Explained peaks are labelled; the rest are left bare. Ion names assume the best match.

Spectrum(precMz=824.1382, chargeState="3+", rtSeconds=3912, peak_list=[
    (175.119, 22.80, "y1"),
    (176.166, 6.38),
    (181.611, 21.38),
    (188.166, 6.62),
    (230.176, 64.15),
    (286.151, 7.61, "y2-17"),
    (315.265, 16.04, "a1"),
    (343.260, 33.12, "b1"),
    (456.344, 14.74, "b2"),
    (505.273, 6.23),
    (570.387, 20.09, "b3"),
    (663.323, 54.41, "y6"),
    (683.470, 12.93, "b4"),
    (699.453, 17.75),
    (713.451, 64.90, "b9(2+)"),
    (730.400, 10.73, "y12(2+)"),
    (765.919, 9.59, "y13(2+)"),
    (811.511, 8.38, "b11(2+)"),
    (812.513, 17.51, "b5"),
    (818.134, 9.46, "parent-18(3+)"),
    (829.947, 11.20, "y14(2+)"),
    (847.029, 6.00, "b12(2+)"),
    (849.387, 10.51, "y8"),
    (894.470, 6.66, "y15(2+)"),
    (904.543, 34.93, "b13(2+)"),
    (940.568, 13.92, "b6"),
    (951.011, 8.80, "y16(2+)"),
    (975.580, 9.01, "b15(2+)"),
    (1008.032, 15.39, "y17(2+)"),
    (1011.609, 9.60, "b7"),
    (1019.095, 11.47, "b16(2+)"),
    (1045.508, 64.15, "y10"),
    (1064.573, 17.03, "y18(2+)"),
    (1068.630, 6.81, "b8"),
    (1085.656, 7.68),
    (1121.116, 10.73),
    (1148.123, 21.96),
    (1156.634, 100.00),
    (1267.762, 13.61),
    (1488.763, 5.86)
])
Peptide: (tmt)-LLNLEQAGK(tmt)PVADAASMQR (99%)
Modified residues: a TMT 6/10/11-plex tag on the N-terminus and a TMT 6/10/11-plex tag on K9; Mass error: +6.0 ppm; Explained intensity: 65%; Bonds covered: 15 of 18; Protein match: Outer membrane protein assembly factor BamC (bamC, P0A903); Residues: 178-196; Protein's organism: Escherichia coli; Precursor neutral mass: 2469.393 Da

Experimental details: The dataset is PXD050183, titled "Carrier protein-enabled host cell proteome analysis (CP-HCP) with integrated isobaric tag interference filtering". Organism(s): Escherichia coli. Experimental condition: strain: DH5-alpha; material: cell lysate digest; medium: LB broth. The peptides come from proteins digested with trypsin. Precursors were fragmented using HCD; instrument: Orbitrap Fusion.